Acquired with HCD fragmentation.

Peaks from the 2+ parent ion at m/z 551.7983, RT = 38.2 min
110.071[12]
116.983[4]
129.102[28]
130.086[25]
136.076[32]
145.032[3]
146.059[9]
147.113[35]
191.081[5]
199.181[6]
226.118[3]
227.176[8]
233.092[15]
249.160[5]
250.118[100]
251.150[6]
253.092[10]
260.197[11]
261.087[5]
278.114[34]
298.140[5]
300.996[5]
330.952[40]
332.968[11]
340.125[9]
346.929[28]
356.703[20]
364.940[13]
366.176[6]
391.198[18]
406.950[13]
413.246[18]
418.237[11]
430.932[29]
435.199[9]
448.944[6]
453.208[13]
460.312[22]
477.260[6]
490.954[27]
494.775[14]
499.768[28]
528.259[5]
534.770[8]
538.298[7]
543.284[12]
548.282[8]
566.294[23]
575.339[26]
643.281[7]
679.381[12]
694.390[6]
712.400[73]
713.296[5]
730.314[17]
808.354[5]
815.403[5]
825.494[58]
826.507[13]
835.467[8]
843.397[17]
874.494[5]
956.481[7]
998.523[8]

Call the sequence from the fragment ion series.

Precursor neutral mass is 1101.582 Da (m/z 551.7983, charge state 2+).

y series, read from the C-terminus, beginning at water plus a proton (19.018):
y1 147.113: +128.095 = K
y2 260.197: +113.084 = L/I
y4 460.312: +200.115 = a gap (could be L/I + S, or T + V, in either order)
y5 575.339: +115.027 = D
y6 712.400: +137.061 = H
y7 825.494: +113.094 = L/I
Last y -> MH+ (whole peptide): 277.10 = a gap (could be N + Y, in either order)

b series, reading in from the N-terminus, initial value a proton (1.007):
b2 278.114: +277.107 = a gap (could be N + Y, in either order)
b3 391.198: +113.084 = L/I
b4 528.259: +137.061 = H
b5 643.281: +115.022 = D
b6 730.314: +87.033 = S
b7 843.397: +113.083 = L/I
b8 956.481: +113.084 = L/I
Gap from the last b ion to MH+ - H2O: 128.10 = K

Result: (277.107 Da)LHDSLLK, incomplete where a mass is shown. Each L may be isoleucine.

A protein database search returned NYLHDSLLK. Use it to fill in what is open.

- NY: calculated 277.106, observed 277.107
Calculated mass 1101.582 Da; observed 1101.582 Da.

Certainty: 99%
Fragment matches: a2 (250.118) | y6 (712.400) | y7 (825.494) | y1 (147.113) | b2 (278.114) | Y immonium (136.076) | y1-H2O (129.102) | y5 (575.339) | y1-NH3 (130.086) | y4 (460.312) | y6++ (356.703) | b3 (391.198) | y7++ (413.246) | b7 (843.397) | b6 (730.314) | y8++ (494.775) | internal LHDS (453.208) | H immonium (110.071) | precursor-NH3++ (543.284) | y2 (260.197) | internal HD (253.092) | internal HDS (340.125) | internal LL (227.176) | b8 (956.481) | b5 (643.281) | y6-H2O (694.390) | internal LL-CO (199.181) | internal LHD (366.176) | internal LH (251.150) | b4 (528.259) | b6-NH3 (713.296) | b2-NH3 (261.087) | a7 (815.403)